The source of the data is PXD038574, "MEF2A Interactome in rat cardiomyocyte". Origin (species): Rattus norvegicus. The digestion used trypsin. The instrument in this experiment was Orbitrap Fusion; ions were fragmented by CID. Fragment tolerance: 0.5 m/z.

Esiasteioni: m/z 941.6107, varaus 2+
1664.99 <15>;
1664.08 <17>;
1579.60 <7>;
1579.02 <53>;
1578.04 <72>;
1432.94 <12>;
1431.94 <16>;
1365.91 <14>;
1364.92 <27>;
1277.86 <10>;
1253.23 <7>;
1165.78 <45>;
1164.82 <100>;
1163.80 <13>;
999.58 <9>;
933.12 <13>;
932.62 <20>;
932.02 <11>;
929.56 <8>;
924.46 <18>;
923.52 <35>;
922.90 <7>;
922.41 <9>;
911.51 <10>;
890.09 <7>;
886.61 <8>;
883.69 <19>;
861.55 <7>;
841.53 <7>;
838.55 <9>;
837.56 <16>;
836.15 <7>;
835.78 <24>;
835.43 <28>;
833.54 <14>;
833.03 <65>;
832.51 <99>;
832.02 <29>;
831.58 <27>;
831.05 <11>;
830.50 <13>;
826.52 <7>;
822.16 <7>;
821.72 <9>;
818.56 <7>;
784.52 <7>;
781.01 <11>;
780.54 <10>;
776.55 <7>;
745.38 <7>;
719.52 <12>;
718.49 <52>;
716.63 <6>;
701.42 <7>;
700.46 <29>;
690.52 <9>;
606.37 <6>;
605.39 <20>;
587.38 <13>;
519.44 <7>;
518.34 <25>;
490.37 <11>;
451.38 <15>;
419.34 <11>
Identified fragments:
- 451.38: y1
- 883.69: y2
- 1164.82: y5
- 1277.86: y6
- 1364.92: y7
- 419.34: b2
- 518.34: b3
- 605.39: b4
- 718.49: b5
- 886.61: b7
- 999.58: b8
- 1431.94: b9
- 716.63: b9^2
- 587.38: b4-H2O
- 700.46: b5-H2O
- 490.37: a3
- 690.52: a5
- 932.62: precursor-H2O^2
- 519.44: b3 isotope
- 606.37: b4 isotope
- 701.42: b5-H2O isotope
- 719.52: b5 isotope
- 1165.78: y5 isotope
- 1365.91: y7 isotope
- 1432.94: b9 isotope
Proposed sequence: (itraq8)-GGVSLPALK(itraq8)K(itraq8)
Confidence: confident, 99%
Theoretical neutral mass: 1881.2179 Da
Precursor error: -5.9 ppm
Intensity explained: 41%
Bonds covered: 7 of 9
Protein match: Histone H1.5 (H1-5, D3ZBN0)
Measured neutral mass: 1881.207 Da
Order taken from the database: G1-G2, P6-A7